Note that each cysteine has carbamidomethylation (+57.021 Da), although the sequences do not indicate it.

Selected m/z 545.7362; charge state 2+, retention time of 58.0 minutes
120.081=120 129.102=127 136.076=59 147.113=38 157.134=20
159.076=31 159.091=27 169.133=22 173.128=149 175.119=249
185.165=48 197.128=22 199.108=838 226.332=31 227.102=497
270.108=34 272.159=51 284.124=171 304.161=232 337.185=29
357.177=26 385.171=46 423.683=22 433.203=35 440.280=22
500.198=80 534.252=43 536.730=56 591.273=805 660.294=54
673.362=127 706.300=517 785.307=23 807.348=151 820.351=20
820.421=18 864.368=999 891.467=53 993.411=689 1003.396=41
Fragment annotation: 175.119 [y_1]; 270.108 [internal-PGD]; 304.161 [y_2]; 357.177 [a_4]; 385.171 [b_4]; 433.203 [y_3]; 500.198 [b_5]; 536.730 [prec-18^2]; 591.273 [y_5]; 706.300 [y_6]
Potential peptides: {"ETPGDASEER": "55%", "EPTGDASEER": "40%"}
Precursor neutral mass: 1089.458 Da

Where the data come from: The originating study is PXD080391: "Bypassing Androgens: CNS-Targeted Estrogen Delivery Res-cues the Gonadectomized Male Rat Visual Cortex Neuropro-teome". The sample analysed here came from Rattus norvegicus. The study asks how androgen deprivation by orchiectomy changes the visual cortex proteome of male Brown Norway rats. It also tests whether brain-targeted estradiol delivery from DHED prodrug eye drops reverses these changes. The discovery comparison is intact (naive) versus orchiectomized rats, n=5 each; a second set compares orchiectomized rats given DHED or vehicle eye drops for 21 days. Sample details: strain: Brown Norway; material: visual cortex; treatment: orchiectomy. Digested with trypsin. Recorded on Orbitrap Exploris 480.